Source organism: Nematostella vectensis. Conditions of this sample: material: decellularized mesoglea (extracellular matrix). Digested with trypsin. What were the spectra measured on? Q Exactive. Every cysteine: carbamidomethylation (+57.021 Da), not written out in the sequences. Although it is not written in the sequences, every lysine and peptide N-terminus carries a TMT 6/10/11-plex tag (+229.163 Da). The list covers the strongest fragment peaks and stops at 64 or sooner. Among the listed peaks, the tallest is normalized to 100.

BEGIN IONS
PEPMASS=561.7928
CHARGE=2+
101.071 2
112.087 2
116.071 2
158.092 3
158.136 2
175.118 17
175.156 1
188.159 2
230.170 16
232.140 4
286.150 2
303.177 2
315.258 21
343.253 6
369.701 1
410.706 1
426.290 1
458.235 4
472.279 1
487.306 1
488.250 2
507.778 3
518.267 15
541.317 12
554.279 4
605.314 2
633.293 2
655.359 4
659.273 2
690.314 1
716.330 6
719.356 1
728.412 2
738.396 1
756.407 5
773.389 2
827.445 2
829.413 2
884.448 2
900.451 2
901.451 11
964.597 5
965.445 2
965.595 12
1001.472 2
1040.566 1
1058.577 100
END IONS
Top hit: IM[Oxidation]DNTQR (99%)
Mods: oxidation on M2; Theoretical neutral mass: 1121.5702 Da; Matched intensity: 41%; Backbone bonds with an ion: 6 of 6; Species: Nematostella vectensis; Residues the ladder does not order: none
Fragment annotation:
y1 175.12
y2 303.18
y4 518.27
y5 633.29
b1 343.25
b3 605.31
b4 719.36
y1-NH3 158.09
y2-NH3 286.15
y6-CH4SO 716.33
b2-CH4SO 426.29
b2-H2O 472.28
b3-CH4SO 541.32
b4-CH4SO 655.36
b5-CH4SO 756.41
a1 315.26
immonium Q 101.07
immonium R-NH3 112.09
intact tag 230.17